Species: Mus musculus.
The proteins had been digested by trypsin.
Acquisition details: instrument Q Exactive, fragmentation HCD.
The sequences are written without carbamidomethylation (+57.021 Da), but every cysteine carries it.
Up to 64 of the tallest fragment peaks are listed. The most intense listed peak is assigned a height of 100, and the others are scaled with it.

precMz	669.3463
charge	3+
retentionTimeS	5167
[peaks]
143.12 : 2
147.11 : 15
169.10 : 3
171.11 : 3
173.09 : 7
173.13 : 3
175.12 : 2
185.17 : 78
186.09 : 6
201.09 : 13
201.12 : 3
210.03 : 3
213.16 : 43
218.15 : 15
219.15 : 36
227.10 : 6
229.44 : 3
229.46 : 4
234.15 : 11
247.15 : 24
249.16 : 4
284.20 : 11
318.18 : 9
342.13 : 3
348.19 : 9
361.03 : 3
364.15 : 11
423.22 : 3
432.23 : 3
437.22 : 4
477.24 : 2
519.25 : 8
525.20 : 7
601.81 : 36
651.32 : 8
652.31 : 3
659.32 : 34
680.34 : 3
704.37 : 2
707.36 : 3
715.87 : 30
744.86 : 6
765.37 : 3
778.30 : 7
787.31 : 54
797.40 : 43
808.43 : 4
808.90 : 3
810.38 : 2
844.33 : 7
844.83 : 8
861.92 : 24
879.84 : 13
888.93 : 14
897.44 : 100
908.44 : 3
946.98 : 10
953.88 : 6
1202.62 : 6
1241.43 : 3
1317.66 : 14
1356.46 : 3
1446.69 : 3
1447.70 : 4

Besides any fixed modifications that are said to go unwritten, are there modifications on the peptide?
Yes, the following: deamidation on N7.

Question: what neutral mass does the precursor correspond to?
2005.017 Da, found by subtracting 1.00728 from the m/z and multiplying the difference by 3.

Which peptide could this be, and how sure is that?
  IVAEYLN[Deamidated]GAVREENVNSK (0.99)

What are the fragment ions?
{"y1+": 147.11, "y2+": 234.15, "y3+": 348.19, "y11+": 1202.62, "y11++": 601.81, "y12++": 659.32, "y13++": 715.87, "y14++": 797.40, "y15++": 861.92, "y16++": 897.44, "y17++": 946.98, "b2+": 213.16, "b3+": 284.20, "y13-NH3++": 707.36, "y16-NH3++": 888.93, "a2+": 185.17, "internal VA-CO": 143.12, "internal VA": 171.11, "internal AE-CO": 173.09, "internal AE": 201.09, "internal AEY": 364.15, "internal AEYL": 477.24}

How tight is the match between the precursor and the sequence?
Error +2.7 ppm vs. calculated m/z 669.3445.

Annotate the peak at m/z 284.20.
What appears at m/z 284.20 is b3+, namely the first 3 residues (IVA), charge 1+.

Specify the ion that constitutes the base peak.
m/z: 897.44 | Ion: y16++ | Description: the last 16 residues (AEYLNGAVREENVNSK), charge 2+